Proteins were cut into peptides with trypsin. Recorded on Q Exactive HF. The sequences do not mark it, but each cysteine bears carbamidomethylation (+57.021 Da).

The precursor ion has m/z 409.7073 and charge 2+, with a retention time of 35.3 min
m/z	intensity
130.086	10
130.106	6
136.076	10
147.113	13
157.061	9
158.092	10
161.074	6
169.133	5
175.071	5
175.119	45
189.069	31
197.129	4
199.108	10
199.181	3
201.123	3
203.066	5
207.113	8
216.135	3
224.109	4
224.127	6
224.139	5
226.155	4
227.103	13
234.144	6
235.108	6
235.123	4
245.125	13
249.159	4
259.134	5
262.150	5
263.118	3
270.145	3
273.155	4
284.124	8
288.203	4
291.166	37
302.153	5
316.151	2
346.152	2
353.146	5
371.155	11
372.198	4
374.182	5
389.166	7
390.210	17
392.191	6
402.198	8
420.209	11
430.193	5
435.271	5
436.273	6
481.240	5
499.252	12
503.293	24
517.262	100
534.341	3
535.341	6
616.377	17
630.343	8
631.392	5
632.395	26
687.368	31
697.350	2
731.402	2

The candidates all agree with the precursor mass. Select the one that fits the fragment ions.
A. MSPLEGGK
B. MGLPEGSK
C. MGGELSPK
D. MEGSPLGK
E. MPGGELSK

B; MGLPEGSK.

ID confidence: firm
Ions assigned:
517.262: y5
291.166: y3
189.069: b2
687.368: y7
227.103: int PE
147.113: y1
499.252: y5-18
420.209: y4
371.155: int PEGS
199.108: int PE-28
130.086: y1-17
284.124: int PEG
402.198: y4-18
630.343: y6
234.144: y2
161.074: a2
259.134: y5^2
302.153: b3
273.155: y3-18
216.135: y2-18